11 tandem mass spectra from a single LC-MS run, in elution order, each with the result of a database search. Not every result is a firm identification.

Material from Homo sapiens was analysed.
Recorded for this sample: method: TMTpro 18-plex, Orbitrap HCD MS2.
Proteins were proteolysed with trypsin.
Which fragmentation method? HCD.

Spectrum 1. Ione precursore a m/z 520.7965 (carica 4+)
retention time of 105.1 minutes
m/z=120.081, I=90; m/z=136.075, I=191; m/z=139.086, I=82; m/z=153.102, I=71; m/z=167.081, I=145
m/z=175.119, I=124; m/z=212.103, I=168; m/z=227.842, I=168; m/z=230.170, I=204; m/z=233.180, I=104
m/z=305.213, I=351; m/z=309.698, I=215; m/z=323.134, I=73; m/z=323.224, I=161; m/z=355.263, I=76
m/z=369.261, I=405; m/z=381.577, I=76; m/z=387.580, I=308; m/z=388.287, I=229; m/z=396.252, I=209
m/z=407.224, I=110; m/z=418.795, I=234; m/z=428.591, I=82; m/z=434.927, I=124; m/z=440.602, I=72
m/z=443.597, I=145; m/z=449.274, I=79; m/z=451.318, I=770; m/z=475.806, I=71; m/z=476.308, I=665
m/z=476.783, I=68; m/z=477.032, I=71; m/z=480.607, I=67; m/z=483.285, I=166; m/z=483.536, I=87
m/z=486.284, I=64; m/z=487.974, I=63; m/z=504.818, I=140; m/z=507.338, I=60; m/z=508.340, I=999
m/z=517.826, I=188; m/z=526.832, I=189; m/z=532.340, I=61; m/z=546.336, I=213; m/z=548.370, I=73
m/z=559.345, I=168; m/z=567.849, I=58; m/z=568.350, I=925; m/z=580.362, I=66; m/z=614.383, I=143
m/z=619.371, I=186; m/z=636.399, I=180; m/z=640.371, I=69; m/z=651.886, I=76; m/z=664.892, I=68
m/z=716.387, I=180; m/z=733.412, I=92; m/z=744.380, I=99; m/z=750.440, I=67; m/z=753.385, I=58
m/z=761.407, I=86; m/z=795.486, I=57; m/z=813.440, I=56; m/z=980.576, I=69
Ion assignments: y1 at 451.318, y2 at 508.340, y3 at 636.399, y4 at 750.440, b1++ at 369.261, b2++ at 418.795, b3++ at 476.308, b4++ at 526.832, y3-NH3 at 619.371, y4-NH3 at 733.412, b4-H2O++ at 517.826, b5-H3PO4++ at 568.350, PN internal at 212.103, tag ion at 305.213
Interpretation: (+304.21)-K(+304.21)VDTT(+79.97)PNQGK(+304.21)
Confidence: 75%
Close rivals: (+304.21)-K(+304.21)VDT(+79.97)TPNQGK(+304.21) - 25%

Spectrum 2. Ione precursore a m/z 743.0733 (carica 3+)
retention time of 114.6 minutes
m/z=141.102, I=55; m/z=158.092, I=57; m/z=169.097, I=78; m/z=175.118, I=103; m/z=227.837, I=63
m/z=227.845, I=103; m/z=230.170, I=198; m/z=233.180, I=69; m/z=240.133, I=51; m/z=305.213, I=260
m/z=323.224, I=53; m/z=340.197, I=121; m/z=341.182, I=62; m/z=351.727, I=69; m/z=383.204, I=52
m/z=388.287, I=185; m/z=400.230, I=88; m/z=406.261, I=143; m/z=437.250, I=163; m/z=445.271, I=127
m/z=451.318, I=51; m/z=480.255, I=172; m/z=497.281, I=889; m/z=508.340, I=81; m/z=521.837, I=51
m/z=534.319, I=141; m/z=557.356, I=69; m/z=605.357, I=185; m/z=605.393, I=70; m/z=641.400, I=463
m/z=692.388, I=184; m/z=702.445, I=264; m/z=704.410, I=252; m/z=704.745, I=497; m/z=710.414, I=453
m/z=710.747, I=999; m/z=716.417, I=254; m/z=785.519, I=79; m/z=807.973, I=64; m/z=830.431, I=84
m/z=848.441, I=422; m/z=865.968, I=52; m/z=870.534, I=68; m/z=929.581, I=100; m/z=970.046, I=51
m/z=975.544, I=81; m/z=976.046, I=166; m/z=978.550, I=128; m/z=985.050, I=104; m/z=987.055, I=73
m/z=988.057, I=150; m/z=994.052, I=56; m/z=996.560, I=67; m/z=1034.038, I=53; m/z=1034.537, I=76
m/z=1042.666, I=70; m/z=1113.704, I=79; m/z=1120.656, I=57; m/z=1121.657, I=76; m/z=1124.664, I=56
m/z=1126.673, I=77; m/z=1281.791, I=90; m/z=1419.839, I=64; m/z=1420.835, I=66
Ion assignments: y1 at 175.118, y4 at 400.230, y5 at 497.281, y6 at 929.581, y7 at 1042.666, y7++ at 521.837, y8 at 1113.704, y8++ at 557.356, y10 at 1281.791, y10++ at 641.400, b1 at 406.261, b2 at 534.319, b3 at 605.357, b4 at 692.388, b11++ at 865.968, y1-NH3 at 158.092, y4-NH3 at 383.204, y5-NH3 at 480.255, b6-H3PO4 at 848.441, p-H3PO4+++ at 710.414, PAA internal at 240.133, PAALK(+304.21) internal at 785.519, tag ion at 305.213, p-H3PO4+++ M+1 at 710.747
Interpretation: (+304.21)-TQASSS(+79.97)PAALK(+304.21)PPAGR
Confidence: 80%
Close rivals: (+304.21)-TQASS(+79.97)SPAALK(+304.21)PPAGR - 20%

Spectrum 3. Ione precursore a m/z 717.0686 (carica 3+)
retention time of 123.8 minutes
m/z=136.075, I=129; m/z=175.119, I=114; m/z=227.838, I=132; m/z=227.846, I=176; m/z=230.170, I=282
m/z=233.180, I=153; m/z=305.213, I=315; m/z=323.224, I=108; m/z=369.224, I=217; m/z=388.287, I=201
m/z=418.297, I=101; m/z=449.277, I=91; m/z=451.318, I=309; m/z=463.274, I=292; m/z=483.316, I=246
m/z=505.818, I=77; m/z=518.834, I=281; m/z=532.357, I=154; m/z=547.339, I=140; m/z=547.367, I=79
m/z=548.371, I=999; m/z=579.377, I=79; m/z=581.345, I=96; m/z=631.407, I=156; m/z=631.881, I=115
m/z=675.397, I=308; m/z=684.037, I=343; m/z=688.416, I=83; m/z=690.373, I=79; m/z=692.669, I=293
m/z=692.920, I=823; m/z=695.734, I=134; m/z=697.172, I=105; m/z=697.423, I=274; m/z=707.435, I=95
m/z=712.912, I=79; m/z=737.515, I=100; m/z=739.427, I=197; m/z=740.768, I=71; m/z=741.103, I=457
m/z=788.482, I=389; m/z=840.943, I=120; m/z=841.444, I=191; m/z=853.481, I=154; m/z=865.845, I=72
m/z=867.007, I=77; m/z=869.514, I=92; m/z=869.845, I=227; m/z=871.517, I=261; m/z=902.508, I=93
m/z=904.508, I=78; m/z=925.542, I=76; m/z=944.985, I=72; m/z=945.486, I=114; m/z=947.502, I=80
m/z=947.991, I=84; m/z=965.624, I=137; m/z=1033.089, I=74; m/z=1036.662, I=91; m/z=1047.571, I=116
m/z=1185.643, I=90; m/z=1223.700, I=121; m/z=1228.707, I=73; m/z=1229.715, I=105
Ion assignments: y1 at 451.318, y2 at 579.377, y3 at 707.435, b1 at 418.297, b2 at 547.339, b3 at 675.397, b4 at 788.482, b5 at 925.542, b5++ at 463.274, y5-NH3 at 947.502, y6-CH4SO at 1047.571, b11-H2O++ at 840.943, p-CH4SO+++ at 695.734, tag ion at 305.213, b11-H2O++ M+1 at 841.444
Interpretation: (+304.21)-LEQLHIM(+15.99)QEQQK(+304.21)
Confidence: 99%
Chemical formula: C81[13C]14H159N21[15N]4O28S
Residues whose order the peaks leave open: I6-E9

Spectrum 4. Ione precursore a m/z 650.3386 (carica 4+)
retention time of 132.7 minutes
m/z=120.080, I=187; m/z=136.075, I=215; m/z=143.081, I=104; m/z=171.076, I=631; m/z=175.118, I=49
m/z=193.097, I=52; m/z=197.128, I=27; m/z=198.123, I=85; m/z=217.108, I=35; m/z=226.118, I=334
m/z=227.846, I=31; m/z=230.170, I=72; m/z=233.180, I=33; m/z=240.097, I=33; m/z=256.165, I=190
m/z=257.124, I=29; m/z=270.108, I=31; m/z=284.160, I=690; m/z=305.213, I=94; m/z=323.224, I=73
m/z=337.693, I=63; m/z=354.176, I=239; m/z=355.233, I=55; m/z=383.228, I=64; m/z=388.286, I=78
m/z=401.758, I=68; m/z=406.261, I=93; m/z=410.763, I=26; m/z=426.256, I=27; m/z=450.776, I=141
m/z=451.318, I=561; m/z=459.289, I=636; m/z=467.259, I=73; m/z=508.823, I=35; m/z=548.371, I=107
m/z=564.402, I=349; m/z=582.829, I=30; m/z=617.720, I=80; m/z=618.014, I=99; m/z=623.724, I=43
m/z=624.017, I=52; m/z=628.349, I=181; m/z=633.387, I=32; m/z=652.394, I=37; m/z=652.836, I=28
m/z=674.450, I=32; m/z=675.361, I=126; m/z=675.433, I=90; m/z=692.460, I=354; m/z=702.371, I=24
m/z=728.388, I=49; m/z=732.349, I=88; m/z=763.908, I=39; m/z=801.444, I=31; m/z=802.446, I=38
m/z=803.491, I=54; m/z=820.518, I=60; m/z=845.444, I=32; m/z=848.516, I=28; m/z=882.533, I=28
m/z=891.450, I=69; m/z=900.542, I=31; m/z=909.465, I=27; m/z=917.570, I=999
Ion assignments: y1 at 175.118, y6 at 732.349, y7++ at 582.829, y9++ at 728.388, y10++ at 763.908, y11++ at 845.444, b1 at 406.261, b4 at 675.361, b6 at 909.465, b6-H2O at 891.450, imm(F) at 120.080, imm(Y) at 136.075, tag ion at 305.213
Interpretation: (+304.21)-TPGDFSYAYQK(+304.21)PEETTR
Confidence: 90%
Chemical formula: C104[13C]14H178N24[15N]4O37
Residues whose order the peaks leave open: P2-D4, F5-S6, Y9-Q10, P12-T16

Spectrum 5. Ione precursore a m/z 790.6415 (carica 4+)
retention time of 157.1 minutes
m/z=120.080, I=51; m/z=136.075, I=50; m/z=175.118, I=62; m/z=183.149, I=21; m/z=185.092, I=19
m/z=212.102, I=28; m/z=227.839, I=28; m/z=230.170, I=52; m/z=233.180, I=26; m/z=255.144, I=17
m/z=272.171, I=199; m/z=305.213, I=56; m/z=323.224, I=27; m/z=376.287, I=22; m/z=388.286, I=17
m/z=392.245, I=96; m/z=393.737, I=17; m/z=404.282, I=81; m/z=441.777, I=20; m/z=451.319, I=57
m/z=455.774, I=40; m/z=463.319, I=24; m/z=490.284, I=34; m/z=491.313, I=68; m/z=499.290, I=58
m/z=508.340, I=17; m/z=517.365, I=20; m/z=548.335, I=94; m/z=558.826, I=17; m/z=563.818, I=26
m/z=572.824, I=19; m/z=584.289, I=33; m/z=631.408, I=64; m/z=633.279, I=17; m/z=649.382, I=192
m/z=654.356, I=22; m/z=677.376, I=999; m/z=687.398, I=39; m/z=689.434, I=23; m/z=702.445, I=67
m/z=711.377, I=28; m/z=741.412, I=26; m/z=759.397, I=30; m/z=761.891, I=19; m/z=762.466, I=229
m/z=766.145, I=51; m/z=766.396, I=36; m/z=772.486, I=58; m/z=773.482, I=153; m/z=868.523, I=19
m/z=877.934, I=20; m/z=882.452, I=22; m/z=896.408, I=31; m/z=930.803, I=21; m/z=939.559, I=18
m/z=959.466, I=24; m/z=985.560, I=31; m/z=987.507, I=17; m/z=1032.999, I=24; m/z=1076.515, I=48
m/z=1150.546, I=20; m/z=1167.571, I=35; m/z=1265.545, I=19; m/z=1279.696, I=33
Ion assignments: y1 at 175.118, y2 at 272.171, y10 at 1265.545, y10++ at 633.279, b1 at 404.282, b2 at 517.365, b3 at 631.408, b4 at 702.445, b5 at 773.482, b6++ at 455.774, b7++ at 499.290, b8++ at 572.824, b9++ at 654.356, b10++ at 711.377, y2-NH3 at 255.144, y10-H3PO4 at 1167.571, y10-H3PO4++ at 584.289, y16-H3PO4++ at 877.934, y17-H3PO4++ at 959.466, y18-H3PO4++ at 1032.999, y19-H3PO4++ at 1076.515, b7-H2O++ at 490.284, b8-H2O++ at 563.818, b14-H2O++ at 882.452, a1 at 376.287, p-H3PO4++++ at 766.145, imm(F) at 120.080, imm(Y) at 136.075, tag ion at 305.213, p-H3PO4++++ M+1 at 766.396
Interpretation: (+304.21)-VINAAHSFYNGTTTLPISDEDRT(+79.97)PR
Confidence: 75%
Close rivals: (+304.21)-VINAAHSFYNGTTTLPIS(+79.97)DEDRTPR - 25%

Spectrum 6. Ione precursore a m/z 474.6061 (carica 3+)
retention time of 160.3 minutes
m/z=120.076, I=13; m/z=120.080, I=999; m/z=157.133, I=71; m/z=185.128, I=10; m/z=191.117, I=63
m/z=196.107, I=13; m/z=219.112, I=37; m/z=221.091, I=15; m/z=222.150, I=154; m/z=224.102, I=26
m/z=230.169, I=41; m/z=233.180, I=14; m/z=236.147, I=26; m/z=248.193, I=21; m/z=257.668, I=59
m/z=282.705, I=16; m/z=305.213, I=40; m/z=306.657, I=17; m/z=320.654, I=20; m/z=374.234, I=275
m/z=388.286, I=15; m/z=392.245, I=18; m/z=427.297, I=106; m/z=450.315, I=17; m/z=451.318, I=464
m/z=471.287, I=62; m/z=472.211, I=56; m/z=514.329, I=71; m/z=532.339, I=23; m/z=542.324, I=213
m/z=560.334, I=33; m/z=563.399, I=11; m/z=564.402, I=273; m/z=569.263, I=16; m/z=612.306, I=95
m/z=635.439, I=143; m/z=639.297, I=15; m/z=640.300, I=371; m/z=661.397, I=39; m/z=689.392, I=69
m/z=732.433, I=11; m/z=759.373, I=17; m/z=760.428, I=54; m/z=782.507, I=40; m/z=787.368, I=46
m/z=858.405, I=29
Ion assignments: y1 at 451.318, y2 at 564.402, y2++ at 282.705, y3 at 635.439, y4 at 782.507, b1 at 472.211, b2 at 569.263, b3 at 640.300, b4 at 787.368, b5 at 858.405, b2-H3PO4 at 471.287, b3-H3PO4 at 542.324, b4-H3PO4 at 689.392, b5-H3PO4 at 760.428, a3 at 612.306, a4 at 759.373, AL-CO internal at 157.133, AL internal at 185.128, AF-CO internal at 191.117, AF internal at 219.112, imm(F) at 120.080, tag ion at 305.213
Interpretation: (+304.21)-S(+79.97)PAFALK(+304.21)
Confidence: 99%
Chemical formula: C51[13C]14H107N10[15N]4O18P
Residues whose order the peaks leave open: none

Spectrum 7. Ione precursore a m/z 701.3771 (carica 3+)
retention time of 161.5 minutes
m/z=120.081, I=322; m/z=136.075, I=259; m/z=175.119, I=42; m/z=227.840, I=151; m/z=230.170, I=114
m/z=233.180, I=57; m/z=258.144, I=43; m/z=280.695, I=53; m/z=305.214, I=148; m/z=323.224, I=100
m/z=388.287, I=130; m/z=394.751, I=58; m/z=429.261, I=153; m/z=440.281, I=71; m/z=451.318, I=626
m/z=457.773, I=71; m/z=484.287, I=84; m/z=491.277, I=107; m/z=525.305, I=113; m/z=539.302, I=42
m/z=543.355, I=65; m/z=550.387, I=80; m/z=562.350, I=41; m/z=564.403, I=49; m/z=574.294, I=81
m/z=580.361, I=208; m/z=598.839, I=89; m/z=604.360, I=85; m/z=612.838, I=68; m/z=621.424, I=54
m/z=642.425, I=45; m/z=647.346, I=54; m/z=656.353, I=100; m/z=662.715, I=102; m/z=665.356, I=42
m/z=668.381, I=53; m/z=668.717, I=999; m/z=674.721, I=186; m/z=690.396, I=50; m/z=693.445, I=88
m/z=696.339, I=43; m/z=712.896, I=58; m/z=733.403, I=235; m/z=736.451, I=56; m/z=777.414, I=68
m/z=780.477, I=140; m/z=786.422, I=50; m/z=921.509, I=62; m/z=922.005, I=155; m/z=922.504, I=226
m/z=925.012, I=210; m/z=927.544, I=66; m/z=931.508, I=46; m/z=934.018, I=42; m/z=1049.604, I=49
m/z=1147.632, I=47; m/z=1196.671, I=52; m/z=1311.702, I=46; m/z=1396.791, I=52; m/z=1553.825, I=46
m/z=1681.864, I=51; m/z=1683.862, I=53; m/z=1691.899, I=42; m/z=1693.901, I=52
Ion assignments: y1 at 451.318, y2 at 580.361, y3 at 693.445, y4 at 780.477, y5 at 927.544, y7 at 1147.632, b2++ at 280.695, b4++ at 394.751, y2-H2O at 562.350, b2-NH3 at 543.355, b3-NH3 at 642.425, b5-H3PO4++ at 429.261, b6-H3PO4++ at 457.773, b7-H3PO4++ at 539.302, b8-H3PO4++ at 612.838, b9-H3PO4 at 1311.702, b9-H3PO4++ at 656.353, b9-H2O++ at 696.339, b10-H3PO4++ at 712.896, b11-H3PO4 at 1553.825, b11-H3PO4++ at 777.414, p-H3PO4+++ at 668.717, imm(F) at 120.081, imm(Y) at 136.075, tag ion at 305.214
Interpretation: (+304.21)-VRVES(+79.97)GYFSLEK(+304.21)
Confidence: 99%
Chemical formula: C80[13C]14H151N18[15N]4O29P
Residues whose order the peaks leave open: V1-R2, V3-E4, G6-Y7

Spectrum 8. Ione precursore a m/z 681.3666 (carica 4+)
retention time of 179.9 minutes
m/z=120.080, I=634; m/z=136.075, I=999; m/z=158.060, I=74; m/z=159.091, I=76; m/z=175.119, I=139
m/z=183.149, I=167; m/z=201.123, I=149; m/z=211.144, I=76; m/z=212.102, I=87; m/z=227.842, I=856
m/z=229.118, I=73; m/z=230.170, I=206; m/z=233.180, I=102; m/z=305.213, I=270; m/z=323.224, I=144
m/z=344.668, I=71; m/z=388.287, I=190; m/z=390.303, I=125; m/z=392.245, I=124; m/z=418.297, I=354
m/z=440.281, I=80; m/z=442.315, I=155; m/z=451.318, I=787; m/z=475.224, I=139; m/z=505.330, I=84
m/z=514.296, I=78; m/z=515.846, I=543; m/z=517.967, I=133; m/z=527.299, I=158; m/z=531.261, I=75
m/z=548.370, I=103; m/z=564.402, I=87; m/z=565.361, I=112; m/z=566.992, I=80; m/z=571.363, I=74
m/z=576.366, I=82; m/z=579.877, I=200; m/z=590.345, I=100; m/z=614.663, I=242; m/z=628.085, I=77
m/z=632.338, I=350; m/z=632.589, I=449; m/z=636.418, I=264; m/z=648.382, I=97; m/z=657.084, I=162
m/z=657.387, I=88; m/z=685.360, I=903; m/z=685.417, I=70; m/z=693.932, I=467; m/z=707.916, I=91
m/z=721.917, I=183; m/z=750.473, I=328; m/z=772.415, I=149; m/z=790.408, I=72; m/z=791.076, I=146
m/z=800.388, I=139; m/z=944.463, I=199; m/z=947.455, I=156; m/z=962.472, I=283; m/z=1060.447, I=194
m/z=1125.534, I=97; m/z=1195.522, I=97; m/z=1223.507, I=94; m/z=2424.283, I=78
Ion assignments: y1 at 451.318, y2++ at 442.315, y3++ at 515.846, y4++ at 579.877, y5++ at 636.418, y6++ at 693.932, y7++ at 750.473, b1 at 418.297, b2 at 505.330, b7 at 1060.447, b8 at 1223.507, y4-NH3++ at 571.363, y6-NH3++ at 685.417, b7-H3PO4 at 962.472, b8-H3PO4 at 1125.534, a1 at 390.303, a8 at 1195.522, ID-CO internal at 201.123, ID internal at 229.118, imm(F) at 120.080, imm(Y) at 136.075, tag ion at 305.213
Interpretation: (+304.21)-LSS(+79.97)TDDGYIDLQFK(+304.21)K(+304.21)
Confidence: 70%
Close rivals: (+304.21)-LSST(+79.97)DDGYIDLQFK(+304.21)K(+304.21) - 30%

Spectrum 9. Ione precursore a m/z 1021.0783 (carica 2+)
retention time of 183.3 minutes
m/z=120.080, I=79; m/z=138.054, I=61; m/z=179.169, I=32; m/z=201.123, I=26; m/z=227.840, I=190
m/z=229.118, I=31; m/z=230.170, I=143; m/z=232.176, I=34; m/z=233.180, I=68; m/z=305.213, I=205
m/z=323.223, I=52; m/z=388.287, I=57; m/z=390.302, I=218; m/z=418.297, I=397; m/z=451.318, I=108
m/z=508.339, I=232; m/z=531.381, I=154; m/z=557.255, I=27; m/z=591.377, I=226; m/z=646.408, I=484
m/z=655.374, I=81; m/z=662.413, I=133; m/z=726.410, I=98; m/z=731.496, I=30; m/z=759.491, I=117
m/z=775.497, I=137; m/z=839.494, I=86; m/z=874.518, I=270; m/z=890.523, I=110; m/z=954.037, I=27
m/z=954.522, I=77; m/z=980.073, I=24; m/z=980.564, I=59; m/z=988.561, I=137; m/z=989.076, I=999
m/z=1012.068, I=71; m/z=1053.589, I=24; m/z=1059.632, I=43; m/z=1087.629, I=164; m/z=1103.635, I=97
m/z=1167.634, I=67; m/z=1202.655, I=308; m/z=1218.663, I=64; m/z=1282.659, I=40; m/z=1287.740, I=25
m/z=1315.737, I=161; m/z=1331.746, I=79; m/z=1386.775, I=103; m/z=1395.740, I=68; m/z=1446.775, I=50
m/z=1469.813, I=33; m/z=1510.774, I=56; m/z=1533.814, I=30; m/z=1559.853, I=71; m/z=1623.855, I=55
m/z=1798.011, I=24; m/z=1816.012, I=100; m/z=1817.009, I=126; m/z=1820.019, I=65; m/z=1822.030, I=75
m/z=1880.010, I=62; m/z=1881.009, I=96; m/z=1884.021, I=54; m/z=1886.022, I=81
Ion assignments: y1 at 451.318, y2 at 508.339, y3 at 655.374, y4 at 726.410, y5 at 839.494, y6 at 954.522, y7 at 1053.589, y8 at 1167.634, y9 at 1282.659, y10 at 1395.740, y11 at 1510.774, y12 at 1623.855, b1 at 418.297, b2 at 531.381, b3 at 646.408, b4 at 759.491, b5 at 874.518, b6 at 988.561, b7 at 1087.629, b8 at 1202.655, b9 at 1315.737, b10 at 1386.775, b11 at 1533.814, y3-CH4SO at 591.377, y4-CH4SO at 662.413, y5-CH4SO at 775.497, y6-CH4SO at 890.523, y8-CH4SO at 1103.635, y9-CH4SO at 1218.663, y10-CH4SO at 1331.746, y11-CH4SO at 1446.775, y12-CH4SO at 1559.853, b11-CH4SO at 1469.813, a1 at 390.302, a4 at 731.496, a7 at 1059.632, a9 at 1287.740, p-CH4SO++ at 989.076, p-H2O++ at 1012.068, LD-CO internal at 201.123, LD internal at 229.118, tag ion at 305.213
Interpretation: (+304.21)-ILDIDNVDLAM(+15.99)GK(+304.21)
Confidence: 99%
Chemical formula: C77[13C]14H155N17[15N]4O28S
Residues whose order the peaks leave open: none

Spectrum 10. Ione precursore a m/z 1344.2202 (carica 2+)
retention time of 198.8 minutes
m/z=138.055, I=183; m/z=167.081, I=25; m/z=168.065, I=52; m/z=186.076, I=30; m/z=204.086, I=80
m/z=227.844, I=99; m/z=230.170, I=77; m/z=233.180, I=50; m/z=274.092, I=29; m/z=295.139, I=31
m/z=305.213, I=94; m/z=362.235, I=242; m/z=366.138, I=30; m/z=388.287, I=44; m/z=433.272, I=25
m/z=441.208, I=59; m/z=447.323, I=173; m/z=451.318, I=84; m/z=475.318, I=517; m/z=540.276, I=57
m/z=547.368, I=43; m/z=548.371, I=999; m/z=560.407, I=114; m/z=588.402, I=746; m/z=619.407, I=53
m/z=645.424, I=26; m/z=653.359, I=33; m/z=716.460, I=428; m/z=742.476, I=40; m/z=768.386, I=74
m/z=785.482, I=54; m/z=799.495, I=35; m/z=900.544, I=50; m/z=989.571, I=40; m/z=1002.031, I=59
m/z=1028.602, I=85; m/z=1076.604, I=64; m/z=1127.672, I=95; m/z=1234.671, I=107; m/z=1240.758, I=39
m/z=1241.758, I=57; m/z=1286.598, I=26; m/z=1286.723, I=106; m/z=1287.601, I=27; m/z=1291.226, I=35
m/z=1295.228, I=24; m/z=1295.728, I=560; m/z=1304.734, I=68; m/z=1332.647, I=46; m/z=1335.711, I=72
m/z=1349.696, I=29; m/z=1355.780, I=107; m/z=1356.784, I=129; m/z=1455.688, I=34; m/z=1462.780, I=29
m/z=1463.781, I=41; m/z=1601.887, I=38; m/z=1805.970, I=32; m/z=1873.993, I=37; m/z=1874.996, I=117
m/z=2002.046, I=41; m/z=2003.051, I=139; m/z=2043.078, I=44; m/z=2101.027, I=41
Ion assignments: y1 at 451.318, y2 at 548.371, y3 at 619.407, y4 at 716.460, y10 at 1332.647, b1 at 362.235, b2 at 475.318, b3 at 588.402, b5 at 742.476, b6 at 799.495, b7 at 900.544, b8 at 1028.602, b9 at 1127.672, b10 at 1240.758, b11 at 1355.780, y5-H3PO4 at 785.482, y7-H3PO4 at 989.571, y8-H3PO4 at 1076.604, y10-H3PO4 at 1234.671, y11-H3PO4 at 1349.696, y12-H3PO4 at 1462.780, y18-H3PO4 at 2002.046, b17-H3PO4 at 1873.993, a2 at 447.323, a3 at 560.407, p-H3PO4++ at 1295.228, p-NH3++ at 1335.711, PGGTQ internal at 441.208, PGGTQV internal at 540.276, tag ion at 305.213, b10 M+1 at 1241.758, b11 M+1 at 1356.784, y12-H3PO4 M+1 at 1463.781
Interpretation: (+304.21)-GLLPGGTQVLDGTSGFS(+79.97)PAPK(+304.21)
Confidence: 99%
Chemical formula: C105[13C]14H194N25[15N]4O38P
Residues whose order the peaks leave open: P4-G5, G12-S17

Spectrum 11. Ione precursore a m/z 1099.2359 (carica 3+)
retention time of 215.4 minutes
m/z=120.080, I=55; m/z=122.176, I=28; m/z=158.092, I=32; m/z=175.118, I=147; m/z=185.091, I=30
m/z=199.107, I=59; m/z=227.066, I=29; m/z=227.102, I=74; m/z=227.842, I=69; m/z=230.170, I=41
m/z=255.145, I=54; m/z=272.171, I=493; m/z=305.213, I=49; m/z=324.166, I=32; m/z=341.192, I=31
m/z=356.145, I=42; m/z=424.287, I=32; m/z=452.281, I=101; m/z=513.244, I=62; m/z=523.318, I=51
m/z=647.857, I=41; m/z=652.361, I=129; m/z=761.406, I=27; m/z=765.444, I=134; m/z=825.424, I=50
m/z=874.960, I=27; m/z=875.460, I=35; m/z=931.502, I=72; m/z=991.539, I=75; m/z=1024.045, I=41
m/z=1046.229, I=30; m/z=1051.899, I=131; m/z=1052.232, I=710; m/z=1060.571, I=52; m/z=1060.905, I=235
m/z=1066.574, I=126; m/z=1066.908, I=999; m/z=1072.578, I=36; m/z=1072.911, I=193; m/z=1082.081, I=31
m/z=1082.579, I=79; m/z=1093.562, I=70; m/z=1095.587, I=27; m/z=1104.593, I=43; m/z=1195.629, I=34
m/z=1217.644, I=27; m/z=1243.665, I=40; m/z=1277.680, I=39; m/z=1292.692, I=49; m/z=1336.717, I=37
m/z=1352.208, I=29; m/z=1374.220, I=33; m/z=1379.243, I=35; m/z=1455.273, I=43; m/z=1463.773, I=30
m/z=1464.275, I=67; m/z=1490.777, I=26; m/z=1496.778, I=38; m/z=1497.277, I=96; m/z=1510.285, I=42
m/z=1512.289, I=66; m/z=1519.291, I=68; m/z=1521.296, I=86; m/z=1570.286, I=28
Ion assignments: y1 at 175.118, y2 at 272.171, b1 at 452.281, b2 at 523.318, b3 at 652.361, b4 at 765.444, b6 at 991.539, b8++ at 647.857, b11++ at 825.424, b12++ at 874.960, b13++ at 931.502, y1-NH3 at 158.092, y2-NH3 at 255.145, y3-H3PO4 at 341.192, y13-H3PO4 at 1336.717, b8-NH3 at 1277.680, b24-H3PO4++ at 1463.773, b25-H3PO4++ at 1512.289, a1 at 424.287, p-H3PO4+++ at 1066.574, p-NH3+++ at 1093.562, PEE internal at 356.145, imm(F) at 120.080, tag ion at 305.213, b12++ M+1 at 875.460, b24-H3PO4++ M+1 at 1464.275
Interpretation: (+304.21)-FAELPEFRPEEVLPSPTLQSLATS(+79.97)PR
Confidence: 85%
Close rivals: anything else - 15%
Chemical formula: C140[13C]7H233N34[15N]2O47P
Residues whose order the peaks leave open: P5-E6, F7-R8, P9-E11, P14-S24